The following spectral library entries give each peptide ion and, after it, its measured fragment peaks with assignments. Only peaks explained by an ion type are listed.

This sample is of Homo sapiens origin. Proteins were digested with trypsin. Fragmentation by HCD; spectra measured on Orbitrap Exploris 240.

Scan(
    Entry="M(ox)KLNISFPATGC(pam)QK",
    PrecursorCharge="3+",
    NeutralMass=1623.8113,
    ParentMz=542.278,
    mz_array=[101.071, 120.081, 129.102, 130.086, 141.102, 147.112, 159.076, 169.097, 183.113, 200.139, 201.123, 207.113, 212.138, 228.134, 235.107, 245.127, 257.160, 258.145, 270.145, 275.171, 276.137, 303.111, 327.166, 333.123, 343.188, 343.683, 352.194, 379.184, 388.191, 449.217, 461.181, 461.726, 501.214, 503.264, 506.239, 607.286, 616.351, 629.268, 639.378, 660.307, 678.322, 685.363, 703.383, 757.364, 758.348, 775.376, 786.454, 833.420, 850.449, 922.446],
    intensity_array=[3, 100, 16, 3, 19, 6, 2, 19, 2, 3, 2, 7, 2, 5, 2, 2, 6, 7, 5, 6, 7, 2, 4, 4, 2, 3, 3, 14, 40, 7, 2, 3, 3, 8, 20, 45, 8, 3, 3, 4, 36, 7, 10, 6, 4, 68, 4, 2, 7, 6],
    ion=["Q immonium", "F immonium", "y(1)-18", "y(1)-17", "int. PA-28", "y(1)", "int. TG", "int. PA", "int. IS-18", "int. LN-28", "int. IS", "int. SF-28", "b(2)-64", "int. LN", "int. SF", "int. FP", "y(2)-18", "y(2)-17", "int. PAT", "y(2)", "b(2)", "int. C(pam)Q", "int. PATG", "int. TGC(pam)", "b(6)-18^2+", "b(6)-17^2+", "b(6)^2+", "y(7)-18^2+", "y(7)^2+", "y(3)", "int. TGC(pam)Q", "y(8)^2+", "int. PATGC(pam)", "b(4)", "y(4)", "y(5)", "b(5)", "int. PATGC(pam)Q", "b(6)-64", "y(6)-18", "y(6)", "b(6)-18", "b(6)", "y(7)-18", "y(7)-17", "y(7)", "b(7)-64", "b(7)-17", "b(7)", "y(8)"]
)
Reliability: fairly high

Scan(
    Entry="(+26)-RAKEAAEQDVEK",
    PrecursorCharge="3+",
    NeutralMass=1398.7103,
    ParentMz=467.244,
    mz_array=[101.071, 101.108, 102.055, 112.087, 129.102, 130.086, 147.113, 183.125, 247.147, 254.160, 256.152, 258.144, 276.155, 291.672, 343.162, 355.124, 365.228, 373.135, 375.225, 382.255, 391.711, 455.740, 461.241, 472.200, 490.249, 493.290, 504.247, 504.741, 511.296, 513.253, 553.781, 554.342, 582.331, 600.293, 601.284, 618.306, 625.378, 653.371, 729.338, 747.354, 754.420, 782.413, 818.382, 889.424, 1025.493],
    intensity_array=[8, 4, 26, 6, 100, 33, 38, 4, 14, 5, 9, 18, 12, 16, 4, 9, 4, 4, 10, 11, 6, 5, 5, 4, 14, 6, 5, 10, 12, 24, 3, 4, 12, 5, 11, 13, 4, 7, 8, 13, 4, 9, 12, 5, 7],
    ion=["Q immonium", "K immonium", "E immonium", "R-17 immonium", "y(1)-18", "y(1)-17", "y(1)", "b(1)", "b(4)-18^2+", "b(2)", "b(4)^2+", "y(2)-18", "y(2)", "b(5)^2+", "int. QDV", "int. EQD-18", "b(3)-17", "int. EQD", "y(3)", "b(3)", "b(7)^2+", "b(8)^2+", "precursor-18^3+", "int. EQDV", "y(4)", "b(4)-18", "b(9)-18^2+", "b(9)-17^2+", "b(4)", "b(9)^2+", "b(10)-18^2+", "a(5)", "b(5)", "y(5)-18", "y(5)-17", "y(5)", "a(6)", "b(6)", "y(6)-18", "y(6)", "a(7)", "b(7)", "y(7)", "y(8)", "b(9)"]
)
Reliability: fairly high